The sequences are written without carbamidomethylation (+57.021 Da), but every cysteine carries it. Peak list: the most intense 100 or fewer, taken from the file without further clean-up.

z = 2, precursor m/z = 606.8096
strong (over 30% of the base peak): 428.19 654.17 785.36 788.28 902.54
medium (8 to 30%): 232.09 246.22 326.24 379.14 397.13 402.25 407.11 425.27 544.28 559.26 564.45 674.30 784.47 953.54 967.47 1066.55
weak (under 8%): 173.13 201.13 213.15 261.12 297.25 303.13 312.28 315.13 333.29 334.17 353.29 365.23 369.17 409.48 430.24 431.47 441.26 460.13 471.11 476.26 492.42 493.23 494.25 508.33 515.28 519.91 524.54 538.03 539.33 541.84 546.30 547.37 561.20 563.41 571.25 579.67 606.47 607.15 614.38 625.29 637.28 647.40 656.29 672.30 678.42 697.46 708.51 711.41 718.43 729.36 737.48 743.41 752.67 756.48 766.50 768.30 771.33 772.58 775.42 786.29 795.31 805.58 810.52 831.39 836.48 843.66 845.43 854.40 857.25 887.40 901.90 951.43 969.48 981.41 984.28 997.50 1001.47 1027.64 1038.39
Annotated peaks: 232.09 y(2), 326.24 b(3), 397.13 a(4), 407.11 b(4)-H2O, 425.27 b(4), 428.19 y(4), 539.33 b(5), 559.26 y(5), 637.28 b(6)-NH3, 654.17 b(6), 656.29 y(6)-H2O, 674.30 y(6), 768.30 b(7)-NH3, 771.33 y(7)-NH3, 785.36 b(7), 786.29 b(7) isotope, 788.28 y(7), 887.40 y(8), 981.41 b(9), 1038.39 b(10)
Top hit: (-17.03)-QITVNDMPVGR
Assignment confidence: confident
PTMs: cyclisation to pyroglutamate on the N-terminus
Formula: C51H85N15O17S
Matched intensity: 49%
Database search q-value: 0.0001
Order not shown by the fragments: Q1-T3, P8-V9

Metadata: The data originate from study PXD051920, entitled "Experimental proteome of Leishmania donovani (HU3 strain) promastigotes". The sample originates from Leishmania donovani. Sample conditions: strain: HU3; material: promastigote cells; time: mid-logarithmic growth phase; medium: RPMI with 10% fetal bovine serum and hemin. The digestion used trypsin. Instrument: LTQ Orbitrap Velos. MS2 resolution: low (0.5 m/z tolerance).